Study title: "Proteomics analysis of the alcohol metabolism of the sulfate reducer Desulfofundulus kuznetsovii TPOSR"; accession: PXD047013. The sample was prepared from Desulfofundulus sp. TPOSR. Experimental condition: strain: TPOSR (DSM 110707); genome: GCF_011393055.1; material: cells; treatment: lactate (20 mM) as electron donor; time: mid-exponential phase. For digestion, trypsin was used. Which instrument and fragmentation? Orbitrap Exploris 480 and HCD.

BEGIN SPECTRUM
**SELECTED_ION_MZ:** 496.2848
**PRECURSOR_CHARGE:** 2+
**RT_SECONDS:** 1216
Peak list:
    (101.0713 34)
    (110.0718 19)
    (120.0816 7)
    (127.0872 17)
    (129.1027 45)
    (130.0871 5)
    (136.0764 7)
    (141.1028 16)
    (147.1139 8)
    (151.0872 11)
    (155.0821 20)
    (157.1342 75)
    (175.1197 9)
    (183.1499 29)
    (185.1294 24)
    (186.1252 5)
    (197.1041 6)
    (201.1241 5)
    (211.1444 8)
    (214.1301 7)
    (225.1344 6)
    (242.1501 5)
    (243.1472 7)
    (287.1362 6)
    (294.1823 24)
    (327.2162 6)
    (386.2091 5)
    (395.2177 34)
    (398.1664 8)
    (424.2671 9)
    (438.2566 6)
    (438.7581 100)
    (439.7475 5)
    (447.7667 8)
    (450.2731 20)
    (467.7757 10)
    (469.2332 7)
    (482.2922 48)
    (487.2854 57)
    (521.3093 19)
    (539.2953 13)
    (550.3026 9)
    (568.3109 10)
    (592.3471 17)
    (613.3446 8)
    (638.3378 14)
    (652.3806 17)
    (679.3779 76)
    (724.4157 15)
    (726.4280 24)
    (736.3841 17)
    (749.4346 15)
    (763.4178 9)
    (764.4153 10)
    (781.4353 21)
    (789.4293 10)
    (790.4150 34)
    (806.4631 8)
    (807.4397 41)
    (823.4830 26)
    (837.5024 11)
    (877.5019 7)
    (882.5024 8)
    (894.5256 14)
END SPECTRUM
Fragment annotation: 147.1139 is y1 +K, 294.1823 is y2 +F, 450.2731 is y4 +GV, 521.3093 is y5 +A, 592.3471 is y6 +A, 679.3779 is y7 +S, 807.4397 is y8 +Q, 185.1294 is b2 +AL, 129.1027 is y1-H2O, 130.0871 is y1-NH3, 789.4293 is y8-H2O, 790.4150 is y8-NH3, 395.2177 is y8-H2O^2, 157.1342 is a2, 287.1362 is int. QSA, 101.0713 is imm. Q, 120.0816 is imm. F
Rank 1: ALQSAAGVFK [high, 99%]
Formula: C45H74N12O13; Precursor mass error: +5.3 ppm; Bond coverage: 7 of 9; Order not fixed by the main ion series: A1-L2, G7-V8